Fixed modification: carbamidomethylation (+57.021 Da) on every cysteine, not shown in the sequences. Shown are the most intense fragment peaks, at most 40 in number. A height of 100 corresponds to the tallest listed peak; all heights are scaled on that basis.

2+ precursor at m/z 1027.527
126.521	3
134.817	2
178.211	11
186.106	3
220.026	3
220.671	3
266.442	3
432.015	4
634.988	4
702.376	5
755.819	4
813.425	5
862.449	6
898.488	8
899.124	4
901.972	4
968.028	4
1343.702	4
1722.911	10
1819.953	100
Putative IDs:
* SFPPGPQGPGPHPVPTIESR [probable]
Elemental formula: C93H140N26O27; Intensity explained: 71%; Protein match: Glycine-rich cell wall structural protein 1.8-like (LOC113492668, A0A7E5VCT9); Protein positions: 76-95; Neutral mass: 2053.039 Da; Order not shown by the fragments: S1-F2, G5-Q7, G8-H12, P13-V14, P15-R20
Fragment ions: y6 = 702.376; y16++ = 813.425; y8 = 898.488; y18-NH3++ = 901.972; y13 = 1343.702; y17 = 1722.911; y18 = 1819.953

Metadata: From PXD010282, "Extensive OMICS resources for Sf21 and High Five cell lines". The study's record names Spodoptera frugiperda and Trichoplusia ni. Experimental condition: strain: High Five; material: cells; extract: tryptic peptides, high pH reversed-phase prefractionated; method: MaxQuant Andromeda peak list, HCD FTMS. The protein sample was treated with trypsin for digestion. The software merged each recognised isotope cluster into one peak at charge 1.